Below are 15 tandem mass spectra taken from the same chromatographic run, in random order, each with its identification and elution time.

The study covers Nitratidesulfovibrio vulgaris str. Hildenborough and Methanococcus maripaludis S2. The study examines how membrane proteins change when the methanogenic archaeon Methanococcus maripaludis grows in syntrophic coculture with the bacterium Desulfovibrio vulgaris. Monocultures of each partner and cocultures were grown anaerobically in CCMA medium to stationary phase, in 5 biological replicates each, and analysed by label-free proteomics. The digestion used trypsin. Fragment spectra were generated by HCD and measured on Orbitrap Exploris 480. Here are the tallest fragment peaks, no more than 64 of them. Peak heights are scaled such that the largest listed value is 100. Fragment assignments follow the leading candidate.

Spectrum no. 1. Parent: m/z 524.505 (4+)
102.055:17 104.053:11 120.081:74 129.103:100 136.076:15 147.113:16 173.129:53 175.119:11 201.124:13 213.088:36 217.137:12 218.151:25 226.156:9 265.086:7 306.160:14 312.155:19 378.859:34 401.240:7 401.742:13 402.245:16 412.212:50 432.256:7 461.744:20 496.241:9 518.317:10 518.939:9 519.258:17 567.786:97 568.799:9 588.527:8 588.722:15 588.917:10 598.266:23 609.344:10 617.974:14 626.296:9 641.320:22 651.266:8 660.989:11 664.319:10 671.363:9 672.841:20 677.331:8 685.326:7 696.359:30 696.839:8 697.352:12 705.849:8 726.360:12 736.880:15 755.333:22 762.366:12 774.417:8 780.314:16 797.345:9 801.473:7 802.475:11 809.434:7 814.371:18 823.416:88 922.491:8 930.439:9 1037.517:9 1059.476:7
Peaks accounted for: 175.12 [y1] | 306.16 [y2] | 598.27 [y4] | 726.36 [y5] | 823.42 [y6] | 412.21 [y6^2] | 922.49 [y7] | 461.74 [y7^2] | 1037.52 [y8] | 519.26 [y8^2] | 567.79 [y9^2] | 378.86 [y9^3] | 641.32 [y10^2] | 617.97 [y15^3] | 660.99 [y16^3] | 685.33 [b6] | 814.37 [b7] | 696.84 [y11-18^2] | 797.35 [b7-17] | 213.09 [PD internal] | 226.16 [PK internal] | 312.16 [PDV internal] | 102.06 [imm(E)] | 104.05 [imm(M)] | 120.08 [imm(F)] | 136.08 [imm(Y)]
Hits:
  NEDRGIEFPDVPKYEMR - 99%
Recorded at 27.1 min

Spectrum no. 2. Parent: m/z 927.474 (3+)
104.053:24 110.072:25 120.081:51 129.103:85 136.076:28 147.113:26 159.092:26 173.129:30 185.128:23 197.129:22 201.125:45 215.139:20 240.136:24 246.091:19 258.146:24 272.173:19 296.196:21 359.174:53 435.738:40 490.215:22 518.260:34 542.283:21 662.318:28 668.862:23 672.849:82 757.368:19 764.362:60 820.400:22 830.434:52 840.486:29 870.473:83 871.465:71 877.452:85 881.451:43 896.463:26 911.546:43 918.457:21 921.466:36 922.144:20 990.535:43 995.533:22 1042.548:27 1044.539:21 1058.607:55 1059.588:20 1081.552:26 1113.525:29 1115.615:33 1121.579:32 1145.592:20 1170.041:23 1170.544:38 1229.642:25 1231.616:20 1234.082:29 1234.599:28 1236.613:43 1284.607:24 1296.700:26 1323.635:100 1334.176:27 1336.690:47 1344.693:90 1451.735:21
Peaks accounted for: 147.11 [y1] | 764.36 [y6] | 877.45 [y7] | 990.54 [y8] | 1121.58 [y9] | 1236.61 [y10] | 1323.64 [y11] | 662.32 [y11^2] | 1234.08 [y22^2] | 1334.18 [y24^2] | 201.13 [b2] | 840.49 [b8] | 911.55 [b9] | 1058.61 [b10] | 1115.62 [b11] | 1229.64 [b12] | 1344.69 [b13] | 672.85 [b13^2] | 830.43 [b16^2] | 129.10 [y1-18] | 296.20 [b3-18] | 173.13 [a2] | 921.47 [parent-18^3] | 185.13 [IA internal] | 246.09 [MN internal] | 104.05 [imm(M)] | 120.08 [imm(F)]
Hits:
  ISIAIRADAFGNDISDMLIEDMNKK - 99%
Recorded at 44.4 min

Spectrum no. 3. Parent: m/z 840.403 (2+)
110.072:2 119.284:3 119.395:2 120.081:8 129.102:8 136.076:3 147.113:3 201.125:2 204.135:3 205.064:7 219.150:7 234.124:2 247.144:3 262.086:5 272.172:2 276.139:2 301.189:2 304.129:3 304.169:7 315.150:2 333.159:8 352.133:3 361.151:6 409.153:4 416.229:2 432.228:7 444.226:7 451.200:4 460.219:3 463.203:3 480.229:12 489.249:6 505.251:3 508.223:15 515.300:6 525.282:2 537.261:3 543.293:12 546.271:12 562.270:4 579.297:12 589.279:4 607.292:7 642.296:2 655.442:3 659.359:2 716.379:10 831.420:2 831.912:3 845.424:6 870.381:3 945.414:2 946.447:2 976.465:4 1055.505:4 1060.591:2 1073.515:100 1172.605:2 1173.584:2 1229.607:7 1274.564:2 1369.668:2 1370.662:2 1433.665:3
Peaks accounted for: 147.11 [y1] | 204.14 [y2] | 432.23 [y4] | 489.25 [y5] | 546.27 [y6] | 659.36 [y7] | 716.38 [y8] | 845.42 [y9] | 976.47 [y10] | 1073.52 [y11] | 537.26 [y11^2] | 1229.61 [y13] | 1433.67 [y15] | 247.14 [b2] | 304.17 [b3] | 451.20 [b4] | 508.22 [b5] | 607.29 [b6] | 129.10 [y1-18] | 1055.51 [y11-18] | 1369.67 [y15-64] | 444.23 [b5-64] | 543.29 [b6-64] | 589.28 [b6-18] | 219.15 [a2] | 480.23 [a5] | 579.30 [a6] | 205.06 [GM[Oxidation] internal] | 262.09 [GM[Oxidation]G internal] | 352.13 [FGM[Oxidation] internal] | 409.15 [FGM[Oxidation]G internal] | 120.08 [imm(F)] | 1370.66 [y15-64 M+1]
Hits:
  VFGM[Oxidation]GVPMEGLGGPMGK - 99%
Recorded at 31.9 min

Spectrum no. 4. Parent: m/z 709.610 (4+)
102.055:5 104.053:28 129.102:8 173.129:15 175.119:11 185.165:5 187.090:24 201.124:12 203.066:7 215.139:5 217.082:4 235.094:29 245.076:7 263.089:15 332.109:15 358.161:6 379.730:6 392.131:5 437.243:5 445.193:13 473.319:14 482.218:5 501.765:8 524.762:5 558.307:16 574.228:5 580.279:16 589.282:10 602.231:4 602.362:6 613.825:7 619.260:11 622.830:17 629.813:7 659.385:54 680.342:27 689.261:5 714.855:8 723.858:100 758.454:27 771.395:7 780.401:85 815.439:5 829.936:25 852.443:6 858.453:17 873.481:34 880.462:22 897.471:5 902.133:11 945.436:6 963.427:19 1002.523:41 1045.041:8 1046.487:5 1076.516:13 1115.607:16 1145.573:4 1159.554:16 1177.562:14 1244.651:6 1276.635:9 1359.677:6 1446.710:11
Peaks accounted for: 175.12 [y1] | 473.32 [y4] | 602.36 [y5] | 659.39 [y6] | 758.45 [y7] | 379.73 [y7^2] | 873.48 [y8] | 437.24 [y8^2] | 1002.52 [y9] | 501.77 [y9^2] | 1115.61 [y10] | 558.31 [y10^2] | 1244.65 [y11] | 622.83 [y11^2] | 1359.68 [y12] | 680.34 [y12^2] | 1446.71 [y13] | 723.86 [y13^2] | 780.40 [y14^2] | 829.94 [y15^2] | 880.46 [y16^2] | 1045.04 [y19^2] | 815.44 [y22^3] | 858.45 [y23^3] | 902.13 [y24^3] | 263.09 [b2] | 392.13 [b3] | 619.26 [b5] | 963.43 [b8] | 482.22 [b8^2] | 1076.52 [b9] | 1177.56 [b10] | 589.28 [b10^2] | 1276.64 [b11] | 613.83 [y11-18^2] | 714.86 [y13-18^2] | 771.40 [y14-18^2] | 245.08 [b2-18] | 602.23 [b5-17] | 1159.55 [b10-18] | 580.28 [b10-18^2] | 629.81 [b11-18^2] | 235.09 [a2] | 173.13 [TV-28 internal] | 201.12 [TV internal] | 203.07 [SD internal] | 215.14 [IT internal] | 217.08 [SE internal] | 332.11 [SDE internal] | 358.16 [DEL internal] | 445.19 [LSDE internal] | 102.06 [imm(E)] | 104.05 [imm(M)]
Hits:
  MMENLKSEITVLSDELEDVGEGLKR - 99%
Recorded at 49.2 min

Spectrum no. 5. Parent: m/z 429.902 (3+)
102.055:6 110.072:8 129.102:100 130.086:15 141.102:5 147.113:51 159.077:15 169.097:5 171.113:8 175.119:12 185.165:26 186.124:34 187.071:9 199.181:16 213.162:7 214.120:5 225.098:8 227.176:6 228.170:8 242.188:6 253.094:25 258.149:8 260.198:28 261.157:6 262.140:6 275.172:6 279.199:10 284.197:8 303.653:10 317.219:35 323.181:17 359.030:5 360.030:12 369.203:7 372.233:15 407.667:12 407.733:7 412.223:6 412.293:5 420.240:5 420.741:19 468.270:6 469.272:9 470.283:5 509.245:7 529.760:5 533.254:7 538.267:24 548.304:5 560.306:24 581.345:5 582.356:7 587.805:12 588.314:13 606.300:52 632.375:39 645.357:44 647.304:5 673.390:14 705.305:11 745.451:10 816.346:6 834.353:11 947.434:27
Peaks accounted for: 147.11 [y1] | 275.17 [y2] | 533.25 [y4] | 705.31 [y6] | 834.35 [y7] | 947.43 [y8] | 538.27 [y9^2] | 587.81 [y10^2] | 213.16 [b2] | 129.10 [y1-18] | 130.09 [y1-17] | 258.15 [y2-17] | 816.35 [y7-18] | 529.76 [y9-17^2] | 185.17 [a2] | 102.06 [imm(E)]
Hits:
  LVKLEGDEEQK - 90%
Recorded at 11.4 min

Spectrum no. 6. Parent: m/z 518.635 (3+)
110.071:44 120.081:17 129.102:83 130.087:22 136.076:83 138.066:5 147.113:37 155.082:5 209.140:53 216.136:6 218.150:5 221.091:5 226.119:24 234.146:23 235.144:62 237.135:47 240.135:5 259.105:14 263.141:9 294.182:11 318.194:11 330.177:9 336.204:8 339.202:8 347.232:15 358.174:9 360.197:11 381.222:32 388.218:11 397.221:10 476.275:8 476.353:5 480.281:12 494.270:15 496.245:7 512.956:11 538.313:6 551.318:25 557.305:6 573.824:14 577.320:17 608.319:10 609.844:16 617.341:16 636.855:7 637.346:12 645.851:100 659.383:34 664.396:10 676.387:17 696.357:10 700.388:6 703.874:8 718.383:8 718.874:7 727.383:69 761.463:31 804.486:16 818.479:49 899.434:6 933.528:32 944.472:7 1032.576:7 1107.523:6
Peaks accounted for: 147.11 [y1] | 294.18 [y2] | 480.28 [y4] | 551.32 [y5] | 664.40 [y6] | 761.46 [y7] | 818.48 [y8] | 609.84 [y12^2] | 659.38 [y13^2] | 237.14 [b2] | 336.20 [b3] | 494.27 [b5] | 608.32 [b6] | 397.22 [b8^2] | 129.10 [y1-18] | 130.09 [y1-17] | 318.19 [b3-18] | 360.20 [b7-17^2] | 388.22 [b8-18^2] | 209.14 [a2] | 512.96 [parent-17^3] | 339.20 [GPLA internal] | 110.07 [imm(H)] | 120.08 [imm(F)]
Hits:
  HVVSANKGPLAVSFK - 99%
Recorded at 18.2 min

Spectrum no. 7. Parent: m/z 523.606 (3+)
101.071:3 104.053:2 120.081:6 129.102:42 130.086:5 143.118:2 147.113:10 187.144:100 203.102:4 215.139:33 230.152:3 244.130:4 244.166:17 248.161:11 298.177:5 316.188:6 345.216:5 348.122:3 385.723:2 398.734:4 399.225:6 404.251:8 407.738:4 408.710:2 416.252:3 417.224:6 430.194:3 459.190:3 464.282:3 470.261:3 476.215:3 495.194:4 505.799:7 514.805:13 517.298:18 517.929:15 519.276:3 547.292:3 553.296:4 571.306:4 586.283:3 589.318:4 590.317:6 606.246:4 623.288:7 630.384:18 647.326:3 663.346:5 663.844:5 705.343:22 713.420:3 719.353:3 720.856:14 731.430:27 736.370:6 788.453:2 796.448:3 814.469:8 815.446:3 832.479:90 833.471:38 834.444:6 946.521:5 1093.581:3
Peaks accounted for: 147.11 [y1] | 248.16 [y2] | 404.25 [y4] | 519.28 [y5] | 590.32 [y6] | 705.34 [y7] | 417.22 [y8^2] | 946.52 [y9] | 1093.58 [y10] | 547.29 [y10^2] | 663.35 [y12^2] | 720.86 [y13^2] | 244.13 [b2] | 476.22 [b4] | 623.29 [b5] | 736.37 [b6] | 129.10 [y1-18] | 130.09 [y1-17] | 230.15 [y2-18] | 408.71 [y8-17^2] | 459.19 [b4-17] | 719.35 [b6-17] | 517.93 [parent-17^3] | 348.12 [DTM internal] | 430.19 [KDAD internal] | 495.19 [DTMF internal] | 104.05 [imm(M)] | 120.08 [imm(F)] | 663.84 [y12^2 M+1]
Hits:
  KDTMFIKDADGVTK - 99%
Looks chimeric with: TLTTITATPK (2+, m/z 523.81): 215.14 [b2] | 244.17 [y2] | 316.19 [b3] | 345.22 [y3] | 416.25 [y4] | 517.30 [y5] | 630.38 [y6] | 731.43 [y7] | 832.48 [y8]
Recorded at 16.2 min

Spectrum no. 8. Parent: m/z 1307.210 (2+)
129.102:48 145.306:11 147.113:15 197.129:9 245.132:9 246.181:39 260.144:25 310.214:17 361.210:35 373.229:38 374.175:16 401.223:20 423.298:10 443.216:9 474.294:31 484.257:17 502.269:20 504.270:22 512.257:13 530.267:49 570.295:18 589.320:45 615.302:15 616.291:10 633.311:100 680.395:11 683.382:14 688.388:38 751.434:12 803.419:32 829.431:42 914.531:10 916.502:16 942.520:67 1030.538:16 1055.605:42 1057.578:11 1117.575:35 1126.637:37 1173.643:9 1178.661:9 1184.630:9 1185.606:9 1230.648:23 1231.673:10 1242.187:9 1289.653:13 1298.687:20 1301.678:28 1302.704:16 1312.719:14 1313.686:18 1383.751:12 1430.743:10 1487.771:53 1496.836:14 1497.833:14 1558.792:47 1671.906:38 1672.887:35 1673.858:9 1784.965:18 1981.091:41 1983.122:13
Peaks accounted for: 147.11 [y1] | 246.18 [y2] | 361.21 [y3] | 474.29 [y4] | 589.32 [y5] | 688.39 [y6] | 803.42 [y7] | 916.50 [y8] | 1030.54 [y9] | 1117.58 [y10] | 1230.65 [y11] | 1301.68 [y12] | 1430.74 [y13] | 1487.77 [y14] | 1558.79 [y15] | 1671.91 [y16] | 1784.97 [y17] | 1981.09 [y19] | 260.14 [b2] | 373.23 [b3] | 504.27 [b4] | 633.31 [b5] | 829.43 [b7] | 942.52 [b8] | 1055.61 [b9] | 1126.64 [b10] | 1312.72 [b12] | 1383.75 [b13] | 1496.84 [b14] | 1184.63 [b22^2] | 129.10 [y1-18] | 615.30 [b5-18] | 616.29 [b5-17] | 1298.69 [parent-17^2] | 197.13 [PV internal] | 245.13 [LM internal] | 310.21 [PVI internal] | 374.18 [LME internal] | 423.30 [PVIL internal] | 443.22 [IDVD internal] | 502.27 [KLME internal] | 1497.83 [b14 M+1]
Hits:
  MKLMEPVILAGEALSNIDVDIDVK - 99%
Recorded at 53.5 min

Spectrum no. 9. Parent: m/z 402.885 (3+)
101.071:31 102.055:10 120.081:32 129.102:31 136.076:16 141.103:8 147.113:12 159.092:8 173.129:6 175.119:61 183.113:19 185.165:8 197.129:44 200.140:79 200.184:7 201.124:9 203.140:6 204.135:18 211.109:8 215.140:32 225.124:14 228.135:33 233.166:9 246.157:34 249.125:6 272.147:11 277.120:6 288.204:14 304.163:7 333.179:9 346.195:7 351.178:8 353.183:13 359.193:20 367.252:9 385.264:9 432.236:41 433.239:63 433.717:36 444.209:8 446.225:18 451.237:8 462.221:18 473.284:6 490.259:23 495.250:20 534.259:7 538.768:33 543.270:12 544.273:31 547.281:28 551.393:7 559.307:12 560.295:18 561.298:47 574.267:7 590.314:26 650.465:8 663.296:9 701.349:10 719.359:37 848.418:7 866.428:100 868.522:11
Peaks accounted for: 147.11 [y1] | 204.14 [y2] | 333.18 [y3] | 462.22 [y4] | 590.31 [y5] | 719.36 [y6] | 866.43 [y7] | 433.72 [y7^2] | 490.26 [y8^2] | 547.28 [y9^2] | 228.14 [b2] | 129.10 [y1-18] | 444.21 [y4-18] | 701.35 [y6-18] | 351.18 [y6-18^2] | 848.42 [y7-18] | 538.77 [y9-17^2] | 211.11 [b2-17] | 200.14 [a2] | 249.13 [FE-28 internal] | 277.12 [FE internal] | 534.26 [FEKE internal] | 102.06 [imm(E)] | 120.08 [imm(F)]
Hits:
  INIFEKEEGK - 99%
Looks chimeric with: LVKPLVLSPDK (3+, m/z 403.59): 359.19 [y3] | 446.23 [y4] | 551.39 [b5] | 559.31 [y5] | 650.47 [b6]
Recorded at 20.0 min

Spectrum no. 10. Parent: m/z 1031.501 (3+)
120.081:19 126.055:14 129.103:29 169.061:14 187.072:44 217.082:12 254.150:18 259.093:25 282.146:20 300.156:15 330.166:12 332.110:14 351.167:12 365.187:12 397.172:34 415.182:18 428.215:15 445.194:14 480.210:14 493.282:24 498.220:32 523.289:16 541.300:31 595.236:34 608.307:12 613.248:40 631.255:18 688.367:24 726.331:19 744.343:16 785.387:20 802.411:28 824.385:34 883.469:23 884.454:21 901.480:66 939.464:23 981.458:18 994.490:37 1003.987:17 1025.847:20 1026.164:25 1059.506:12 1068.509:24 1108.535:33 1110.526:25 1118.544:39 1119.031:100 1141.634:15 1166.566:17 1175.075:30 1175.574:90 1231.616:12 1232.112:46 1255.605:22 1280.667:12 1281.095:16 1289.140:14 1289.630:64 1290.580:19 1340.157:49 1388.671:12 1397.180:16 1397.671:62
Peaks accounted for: 365.19 [y3] | 493.28 [y4] | 608.31 [y5] | 824.39 [y7] | 994.49 [y9] | 1108.54 [y10] | 1255.61 [y11] | 1118.54 [y19^2] | 1175.08 [y20^2] | 1231.62 [y21^2] | 1289.14 [y22^2] | 1397.18 [y24^2] | 187.07 [b2] | 300.16 [b3] | 415.18 [b4] | 631.26 [b6] | 744.34 [b7] | 129.10 [y1-18] | 1166.57 [y20-17^2] | 169.06 [b2-18] | 282.15 [b3-18] | 397.17 [b4-18] | 498.22 [b5-18] | 613.25 [b6-18] | 726.33 [b7-18] | 330.17 [LDT internal] | 332.11 [DTD internal] | 445.19 [LDTD internal] | 120.08 [imm(F)]
Hits:
  EGLDTDLLTEEHLEELFNGLSEDKMSK - 99%
Recorded at 45.7 min

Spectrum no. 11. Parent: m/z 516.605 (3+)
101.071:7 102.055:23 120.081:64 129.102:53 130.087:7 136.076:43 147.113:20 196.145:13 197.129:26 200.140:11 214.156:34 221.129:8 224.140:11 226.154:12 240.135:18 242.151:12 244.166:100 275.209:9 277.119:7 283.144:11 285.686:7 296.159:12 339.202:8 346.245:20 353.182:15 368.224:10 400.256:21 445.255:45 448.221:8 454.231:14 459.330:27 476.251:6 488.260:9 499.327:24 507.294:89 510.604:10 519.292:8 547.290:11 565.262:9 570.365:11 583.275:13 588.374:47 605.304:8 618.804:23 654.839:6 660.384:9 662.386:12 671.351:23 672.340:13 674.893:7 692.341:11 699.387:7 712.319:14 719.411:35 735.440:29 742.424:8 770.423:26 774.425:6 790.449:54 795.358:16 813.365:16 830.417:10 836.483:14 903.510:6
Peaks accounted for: 147.11 [y1] | 275.21 [y2] | 346.25 [y3] | 459.33 [y4] | 588.37 [y5] | 735.44 [y6] | 368.22 [y6^2] | 836.48 [y7] | 605.30 [y10^2] | 654.84 [y11^2] | 240.14 [b2] | 339.20 [b3] | 454.23 [b4] | 583.28 [b5] | 712.32 [b6] | 813.37 [b7] | 129.10 [y1-18] | 130.09 [y1-17] | 570.37 [y5-18] | 285.69 [y5-18^2] | 565.26 [b5-18] | 795.36 [b7-18] | 692.34 [b12-18^2] | 510.60 [parent-18^3] | 101.07 [imm(Q)] | 102.06 [imm(E)] | 120.08 [imm(F)]
Hits:
  [Gln->pyro-Glu]-QKVDEETFEIAKK - 99%
Looks chimeric with: QLAGYVGVPK (2+, m/z 516.30): 242.15 [b2] | 244.17 [y2] | 400.26 [y4] | 499.33 [y5] | 662.39 [y6] | 719.41 [y7] | 790.45 [y8]
Recorded at 21.1 min

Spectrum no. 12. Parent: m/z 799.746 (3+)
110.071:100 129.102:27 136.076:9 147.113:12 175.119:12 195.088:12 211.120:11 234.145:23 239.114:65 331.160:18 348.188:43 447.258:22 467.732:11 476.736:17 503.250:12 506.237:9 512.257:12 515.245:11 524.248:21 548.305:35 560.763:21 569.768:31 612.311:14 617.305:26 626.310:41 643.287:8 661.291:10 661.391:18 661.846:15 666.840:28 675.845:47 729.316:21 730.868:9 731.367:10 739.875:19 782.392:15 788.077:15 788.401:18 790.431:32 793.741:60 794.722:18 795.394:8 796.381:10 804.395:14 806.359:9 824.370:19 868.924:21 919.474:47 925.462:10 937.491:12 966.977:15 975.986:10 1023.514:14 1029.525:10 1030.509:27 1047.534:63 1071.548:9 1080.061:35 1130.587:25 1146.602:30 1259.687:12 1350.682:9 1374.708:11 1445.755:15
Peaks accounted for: 147.11 [y1] | 234.15 [y2] | 348.19 [y3] | 447.26 [y4] | 548.31 [y5] | 661.39 [y6] | 790.43 [y7] | 919.47 [y8] | 1047.53 [y9] | 1146.60 [y10] | 1259.69 [y11] | 1374.71 [y12] | 1445.76 [y13] | 937.49 [y16^2] | 1080.06 [y19^2] | 1130.59 [y20^2] | 239.11 [b2] | 524.25 [b5] | 331.16 [b6^2] | 824.37 [b7] | 476.74 [b8^2] | 512.26 [b9^2] | 569.77 [b10^2] | 626.31 [b11^2] | 1350.68 [b12] | 675.85 [b12^2] | 739.88 [b13^2] | 804.40 [b14^2] | 868.92 [b15^2] | 925.46 [b16^2] | 975.99 [b17^2] | 129.10 [y1-18] | 1029.53 [y9-18] | 1030.51 [y9-17] | 1071.55 [y19-17^2] | 506.24 [b5-18] | 806.36 [b7-18] | 467.73 [b8-18^2] | 503.25 [b9-18^2] | 560.76 [b10-18^2] | 617.31 [b11-18^2] | 666.84 [b12-18^2] | 730.87 [b13-18^2] | 731.37 [b13-17^2] | 795.39 [b14-18^2] | 966.98 [b17-18^2] | 211.12 [a2] | 793.74 [parent-18^3] | 110.07 [imm(H)] | 136.08 [imm(Y)]
Hits:
  HTLGDHYKADLVQEELTVNSK - 99%
Recorded at 22.9 min

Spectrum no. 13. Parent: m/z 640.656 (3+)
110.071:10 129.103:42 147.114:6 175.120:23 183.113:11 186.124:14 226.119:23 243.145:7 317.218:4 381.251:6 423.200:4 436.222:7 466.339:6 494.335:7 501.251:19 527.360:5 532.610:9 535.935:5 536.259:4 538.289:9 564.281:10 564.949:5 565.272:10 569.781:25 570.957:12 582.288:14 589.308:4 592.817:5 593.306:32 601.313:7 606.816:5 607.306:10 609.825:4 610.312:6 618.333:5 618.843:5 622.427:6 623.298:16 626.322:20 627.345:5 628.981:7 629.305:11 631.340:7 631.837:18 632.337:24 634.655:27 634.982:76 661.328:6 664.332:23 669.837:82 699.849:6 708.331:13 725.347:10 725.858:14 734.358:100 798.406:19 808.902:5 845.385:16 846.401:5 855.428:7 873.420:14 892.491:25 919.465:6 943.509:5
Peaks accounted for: 175.12 [y1] | 593.31 [y5] | 708.33 [y6] | 845.39 [y7] | 423.20 [y7^2] | 501.25 [y8^2] | 569.78 [y9^2] | 626.32 [y10^2] | 669.84 [y11^2] | 734.36 [y12^2] | 798.41 [y13^2] | 532.61 [y13^3] | 855.43 [y14^2] | 582.29 [b5] | 919.47 [b8] | 538.29 [b9^2] | 606.82 [b10^2] | 664.33 [b11^2] | 699.85 [b12^2] | 808.90 [b14^2] | 873.42 [b15^2] | 661.33 [y11-17^2] | 725.35 [y12-18^2] | 436.22 [b4-17] | 564.28 [b5-18] | 183.11 [a2] | 634.66 [parent-18^3] | 634.98 [parent-17^3] | 243.15 [NK internal] | 110.07 [imm(H)]
Hits:
  [Gln->pyro-Glu]-QVNKESIHRHDAFAER - 99%
Recorded at 11.4 min

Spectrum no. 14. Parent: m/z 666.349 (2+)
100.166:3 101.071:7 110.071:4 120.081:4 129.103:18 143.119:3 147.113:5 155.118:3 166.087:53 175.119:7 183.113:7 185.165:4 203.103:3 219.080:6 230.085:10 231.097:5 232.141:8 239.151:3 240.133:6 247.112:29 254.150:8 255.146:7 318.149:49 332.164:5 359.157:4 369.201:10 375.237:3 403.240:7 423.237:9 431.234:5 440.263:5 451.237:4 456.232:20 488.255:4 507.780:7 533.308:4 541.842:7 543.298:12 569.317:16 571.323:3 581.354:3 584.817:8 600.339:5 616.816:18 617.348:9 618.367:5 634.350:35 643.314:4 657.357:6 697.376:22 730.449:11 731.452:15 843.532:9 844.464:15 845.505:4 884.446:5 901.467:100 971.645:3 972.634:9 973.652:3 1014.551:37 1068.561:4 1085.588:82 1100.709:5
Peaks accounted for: 175.12 [y1] | 232.14 [y2] | 369.20 [y3] | 456.23 [y4] | 569.32 [y5] | 697.38 [y6] | 901.47 [y8] | 451.24 [y8^2] | 1014.55 [y9] | 507.78 [y9^2] | 1085.59 [y10] | 543.30 [y10^2] | 616.82 [y11^2] | 247.11 [b2] | 318.15 [b3] | 431.23 [b4] | 488.26 [b5] | 884.45 [y8-17] | 1068.56 [y10-17] | 584.82 [y11-64^2] | 183.11 [b2-64] | 254.15 [b3-64] | 571.32 [b6-64] | 403.24 [a4] | 634.35 [parent-64^2] | 219.08 [M[Oxidation]A internal] | 332.16 [M[Oxidation]AL internal] | 101.07 [imm(Q)] | 110.07 [imm(H)] | 120.08 [imm(F)]
Hits:
  VM[Oxidation]ALGFQLSHGR - 99%
Looks chimeric with: TEQKIILESIR (2+, m/z 665.39): 231.10 [b2] | 359.16 [b3] | 375.24 [y3] | 600.34 [b5] | 730.45 [y6] | 843.53 [y7]
Recorded at 23.1 min

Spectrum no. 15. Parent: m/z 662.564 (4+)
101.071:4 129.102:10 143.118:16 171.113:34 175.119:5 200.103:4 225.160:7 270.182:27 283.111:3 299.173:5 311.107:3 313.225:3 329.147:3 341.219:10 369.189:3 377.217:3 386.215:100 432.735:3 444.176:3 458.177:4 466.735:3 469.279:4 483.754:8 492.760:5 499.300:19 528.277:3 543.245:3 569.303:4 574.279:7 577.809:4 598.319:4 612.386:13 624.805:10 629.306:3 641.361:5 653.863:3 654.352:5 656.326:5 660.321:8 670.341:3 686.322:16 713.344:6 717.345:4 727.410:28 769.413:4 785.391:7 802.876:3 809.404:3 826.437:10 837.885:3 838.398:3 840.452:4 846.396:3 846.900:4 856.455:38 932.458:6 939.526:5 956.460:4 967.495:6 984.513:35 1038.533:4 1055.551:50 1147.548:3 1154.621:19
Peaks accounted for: 175.12 [y1] | 377.22 [y3] | 629.31 [y5] | 686.32 [y6] | 785.39 [y7] | 932.46 [y8] | 466.74 [y8^2] | 1147.55 [y10] | 574.28 [y10^2] | 624.81 [y11^2] | 660.32 [y12^2] | 717.35 [y13^2] | 802.88 [y15^2] | 846.40 [y16^2] | 311.11 [b2] | 458.18 [b3] | 956.46 [b8] | 837.89 [y16-17^2] | 283.11 [a2] | 101.07 [imm(Q)] | 846.90 [y16^2 M+1]
Hits:
  M[Oxidation]YFKVDGVSGNNATSQFVGHDTTR - 99%
Looks chimeric with: AVVAQEDLIPNR (2+, m/z 662.87): 171.11 [b2] | 270.18 [b3] | 341.22 [b4] | 386.22 [y3] | 469.28 [b5] | 499.30 [y4] | 598.32 [b6] | 612.39 [y5] | 713.34 [b7] | 727.41 [y6] | 826.44 [b8] | 856.46 [y7] | 984.51 [y8] | 1055.55 [y9] | 1154.62 [y10]
Recorded at 23.6 min